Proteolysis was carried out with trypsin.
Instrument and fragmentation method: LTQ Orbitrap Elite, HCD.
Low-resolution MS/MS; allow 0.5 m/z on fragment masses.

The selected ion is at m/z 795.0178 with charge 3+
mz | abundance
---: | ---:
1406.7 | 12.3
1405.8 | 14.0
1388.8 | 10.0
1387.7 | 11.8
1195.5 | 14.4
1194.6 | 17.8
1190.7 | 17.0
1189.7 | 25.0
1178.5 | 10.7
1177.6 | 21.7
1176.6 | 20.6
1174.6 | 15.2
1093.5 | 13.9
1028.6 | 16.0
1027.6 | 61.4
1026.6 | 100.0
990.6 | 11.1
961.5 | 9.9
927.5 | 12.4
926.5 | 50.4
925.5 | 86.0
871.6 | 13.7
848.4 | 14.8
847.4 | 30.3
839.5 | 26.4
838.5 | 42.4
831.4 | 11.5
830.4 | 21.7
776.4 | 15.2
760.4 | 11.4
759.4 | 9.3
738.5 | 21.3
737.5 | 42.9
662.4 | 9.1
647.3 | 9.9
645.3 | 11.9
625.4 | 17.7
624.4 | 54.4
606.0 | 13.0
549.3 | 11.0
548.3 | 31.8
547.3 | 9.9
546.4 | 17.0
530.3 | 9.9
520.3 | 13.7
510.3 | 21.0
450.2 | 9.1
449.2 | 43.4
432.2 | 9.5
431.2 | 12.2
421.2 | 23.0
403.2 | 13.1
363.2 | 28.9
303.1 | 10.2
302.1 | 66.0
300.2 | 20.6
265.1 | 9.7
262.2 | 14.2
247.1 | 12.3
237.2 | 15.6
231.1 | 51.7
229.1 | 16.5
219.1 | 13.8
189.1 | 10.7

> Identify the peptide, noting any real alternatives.
DDAFVNNAMDTYTSTLNFTDK
Confidence: firm

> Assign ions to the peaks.
231.1 -> b2, 262.2 -> y2, 302.1 -> b3, 363.2 -> y3, 421.2 -> a4, 431.2 -> b4-H2O, 449.2 -> b4, 450.2 -> b4 iso1, 510.3 -> y4, 520.3 -> a5, 530.3 -> b5-H2O, 548.3 -> b5, 549.3 -> b5 iso1, 624.4 -> y5, 625.4 -> y5 iso1, 645.3 -> b6-NH3, 662.4 -> b6, 737.5 -> y6, 738.5 -> y6 iso1, 776.4 -> b7, 830.4 -> b8-NH3, 831.4 -> b8-NH3 iso1, 838.5 -> y7, 839.5 -> y7 iso1, 847.4 -> b8, 848.4 -> b8 iso1, 871.6 -> b16-H2O^2+, 925.5 -> y8, 926.5 -> y8 iso1, 961.5 -> b9-NH3, 1026.6 -> y9, 1027.6 -> y9 iso1, 1093.5 -> b10, 1176.6 -> b11-H2O, 1177.6 -> b11-NH3, 1178.5 -> b11-NH3 iso1, 1189.7 -> y10, 1190.7 -> y10 iso1, 1194.6 -> b11, 1195.5 -> b11 iso1, 1387.7 -> y12-H2O, 1388.8 -> y12-H2O iso1, 1405.8 -> y12, 1406.7 -> y12 iso1

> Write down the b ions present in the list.
b2, b3, b4, b5, b6, b7, b8, b10 and b11.

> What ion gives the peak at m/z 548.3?
For m/z 548.3, the assignment is b5: the first 5 residues (DDAFV), charge 1+.

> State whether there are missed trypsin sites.
No.

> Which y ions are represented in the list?
y2, y3, y4, y5, y6, y7, y8, y9, y10 and y12.